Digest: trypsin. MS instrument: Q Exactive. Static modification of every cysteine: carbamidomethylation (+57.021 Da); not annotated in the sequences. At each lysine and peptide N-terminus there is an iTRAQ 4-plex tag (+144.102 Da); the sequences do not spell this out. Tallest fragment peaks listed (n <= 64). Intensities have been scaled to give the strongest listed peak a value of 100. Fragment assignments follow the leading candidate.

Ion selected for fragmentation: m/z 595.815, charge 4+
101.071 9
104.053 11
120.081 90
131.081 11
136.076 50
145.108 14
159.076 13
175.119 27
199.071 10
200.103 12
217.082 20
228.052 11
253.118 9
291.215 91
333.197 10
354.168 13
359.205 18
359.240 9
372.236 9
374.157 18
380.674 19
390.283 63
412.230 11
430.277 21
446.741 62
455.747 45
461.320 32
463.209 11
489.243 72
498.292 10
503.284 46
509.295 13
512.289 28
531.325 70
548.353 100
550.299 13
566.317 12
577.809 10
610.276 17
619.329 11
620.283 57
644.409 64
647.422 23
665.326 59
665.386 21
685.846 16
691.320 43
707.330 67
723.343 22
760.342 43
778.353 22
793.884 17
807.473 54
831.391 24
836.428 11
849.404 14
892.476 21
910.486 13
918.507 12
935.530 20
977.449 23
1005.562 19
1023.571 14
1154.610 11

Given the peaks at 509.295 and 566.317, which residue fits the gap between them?
Taking the difference yields 57.022, in agreement with glycine (G), residue mass 57.021.

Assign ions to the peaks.
y1 291.215, y2 390.283, y3 461.320, y4 548.353, y5 647.422, b2 372.236, b3 509.295, b4 566.317, b5 665.386, b5++ 333.197, b7++ 412.230, b8 910.486, b8++ 455.747, b9 1023.571, b9++ 512.289, b10 1154.610, b10++ 577.809, b12++ 685.846, b14++ 793.884, y4-NH3 531.325, b8-H2O 892.476, b8-H2O++ 446.741, b9-H2O 1005.562, b9-H2O++ 503.284, b11-H2O++ 619.329, TG-CO internal 131.081, TG internal 159.076, TD-H2O internal 199.071, TD internal 217.082, imm(M) 104.053, imm(F) 120.081, whole tag 145.108

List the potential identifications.
* NLHGVTGSLMTDTDFVSAVK, 0.99

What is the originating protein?
A-kinase anchor protein 3 (Akap3, O88987), residues 342 to 361.

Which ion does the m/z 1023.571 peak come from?
The ion observed at m/z 1023.571 is b9. It represents the first 9 residues (NLHGVTGSL), charge 1+.